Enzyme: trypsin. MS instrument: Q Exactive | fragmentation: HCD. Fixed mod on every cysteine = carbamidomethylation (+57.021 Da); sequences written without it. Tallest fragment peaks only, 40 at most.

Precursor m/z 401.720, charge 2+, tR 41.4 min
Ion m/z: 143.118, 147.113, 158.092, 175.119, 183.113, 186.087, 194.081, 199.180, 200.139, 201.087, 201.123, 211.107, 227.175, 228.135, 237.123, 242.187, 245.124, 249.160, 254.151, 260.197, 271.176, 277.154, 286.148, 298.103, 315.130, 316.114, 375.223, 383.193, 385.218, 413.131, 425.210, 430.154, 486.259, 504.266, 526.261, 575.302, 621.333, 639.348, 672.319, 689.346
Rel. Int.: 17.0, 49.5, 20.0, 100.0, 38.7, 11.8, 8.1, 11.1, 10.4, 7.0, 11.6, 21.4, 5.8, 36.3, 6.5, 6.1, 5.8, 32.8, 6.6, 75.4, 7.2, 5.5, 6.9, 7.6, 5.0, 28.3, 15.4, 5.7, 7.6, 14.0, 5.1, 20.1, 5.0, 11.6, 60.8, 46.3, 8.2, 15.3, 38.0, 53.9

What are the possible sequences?
LNAEDIK
Confidence: very high, 99%

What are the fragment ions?
147.113 y1
158.092 int(NA-28)
186.087 int(NA)
200.139 a2
201.087 int(AE)
211.107 b2-17
228.135 b2
242.187 y2-18
260.197 y2
271.176 a3
298.103 int(AED-18)
315.130 int(NAE)
316.114 int(AED)
375.223 y3
430.154 int(NAED)
486.259 y4-18
504.266 y4
575.302 y5
672.319 y6-17
689.346 y6